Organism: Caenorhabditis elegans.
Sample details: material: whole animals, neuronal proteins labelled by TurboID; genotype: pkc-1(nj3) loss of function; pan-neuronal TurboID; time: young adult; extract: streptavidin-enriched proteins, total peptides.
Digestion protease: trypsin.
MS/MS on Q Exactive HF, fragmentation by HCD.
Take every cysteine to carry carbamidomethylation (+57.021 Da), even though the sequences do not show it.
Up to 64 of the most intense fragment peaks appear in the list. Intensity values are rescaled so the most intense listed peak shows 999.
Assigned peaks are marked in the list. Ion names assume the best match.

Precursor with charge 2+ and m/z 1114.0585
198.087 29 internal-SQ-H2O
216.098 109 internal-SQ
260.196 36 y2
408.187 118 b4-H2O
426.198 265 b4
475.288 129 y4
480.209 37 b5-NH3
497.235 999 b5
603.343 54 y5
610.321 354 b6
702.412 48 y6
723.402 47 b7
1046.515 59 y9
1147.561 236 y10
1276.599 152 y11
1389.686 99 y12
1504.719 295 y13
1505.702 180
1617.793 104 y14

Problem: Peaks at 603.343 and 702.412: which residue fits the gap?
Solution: They sit 99.069 apart, and that matches valine (V) (residue mass 99.068).

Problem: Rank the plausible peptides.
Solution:
1. (-17.03)-QVSQALIDLETNDDVQSQLK (confidence 99%)

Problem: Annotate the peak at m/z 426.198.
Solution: Identity of m/z 426.198: b4 - the first 4 residues (QVSQ), charge 1+.

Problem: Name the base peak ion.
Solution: m/z 497.235, ion b5, the first 5 residues (QVSQA), charge 1+.